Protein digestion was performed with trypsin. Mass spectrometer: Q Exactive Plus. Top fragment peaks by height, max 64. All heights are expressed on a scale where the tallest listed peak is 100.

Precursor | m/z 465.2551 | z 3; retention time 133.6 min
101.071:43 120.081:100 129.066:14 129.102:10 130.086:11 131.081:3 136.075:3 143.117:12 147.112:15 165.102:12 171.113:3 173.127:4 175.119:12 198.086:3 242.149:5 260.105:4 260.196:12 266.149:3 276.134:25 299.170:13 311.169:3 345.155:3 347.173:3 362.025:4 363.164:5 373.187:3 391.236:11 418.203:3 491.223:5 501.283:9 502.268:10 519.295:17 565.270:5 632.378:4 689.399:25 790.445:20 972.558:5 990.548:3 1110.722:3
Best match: GAFQSLTGLQMLK
ID confidence: 0.98
Elemental formula: C62H104N16O18S
Explained intensity: 86%
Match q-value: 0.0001
Precursor neutral mass: 1392.743 Da
Residues whose order the peaks leave open: G1-A2, Q4-S5
Interpreted peaks:
| m/z | ion |
|---|---|
| 120.081 | imm F |
| 101.071 | a2 |
| 276.134 | b3 |
| 689.399 | y6 |
| 790.445 | y7 |
| 519.295 | y4 |
| 147.112 | y1 |
| 129.066 | b2 |
| 299.170 | internal-GLQ |
| 143.117 | internal-GL-CO |
| 260.196 | y2 |
| 391.236 | y3 |
| 130.086 | y1-NH3 |
| 502.268 | y4-NH3 |
| 129.102 | y1-H2O |
| 501.283 | y4-H2O |
| 363.164 | internal-FQS |
| 242.149 | internal-LQ |
| 972.558 | y9-H2O |
| 491.223 | b5 |
| 632.378 | y5 |
| 260.105 | internal-QM |
| 345.155 | internal-FQS-H2O |
| 171.113 | internal-GL |
| 347.173 | internal-AFQ |
| 373.187 | internal-LQM |